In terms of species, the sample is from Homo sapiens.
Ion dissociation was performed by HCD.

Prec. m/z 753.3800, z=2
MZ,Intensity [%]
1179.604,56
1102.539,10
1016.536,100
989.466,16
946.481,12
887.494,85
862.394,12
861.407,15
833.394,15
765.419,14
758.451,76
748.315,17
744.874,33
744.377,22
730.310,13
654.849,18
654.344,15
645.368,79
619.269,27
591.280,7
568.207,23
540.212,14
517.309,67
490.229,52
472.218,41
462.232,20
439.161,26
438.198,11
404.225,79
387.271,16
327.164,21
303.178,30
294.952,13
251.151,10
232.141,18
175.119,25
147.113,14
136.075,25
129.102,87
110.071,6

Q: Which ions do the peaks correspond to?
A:
mz,ion
175.12,y1
232.14,y2
303.18,y3
404.23,y4
517.31,y5
645.37,y6
758.45,y7
887.49,y8
1016.54,y9
1179.60,y10
327.16,b3
490.23,b4
619.27,b5
748.32,b6
989.47,b8
1102.54,b9
472.22,b4-H2O
730.31,b6-H2O
462.23,a4
591.28,a5
744.38,precursor-H2O²⁺
744.87,precursor-NH3²⁺
136.08,immonium Y

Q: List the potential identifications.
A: [Gln->pyro-Glu]-QSKYEELQITAGR, probability 0.90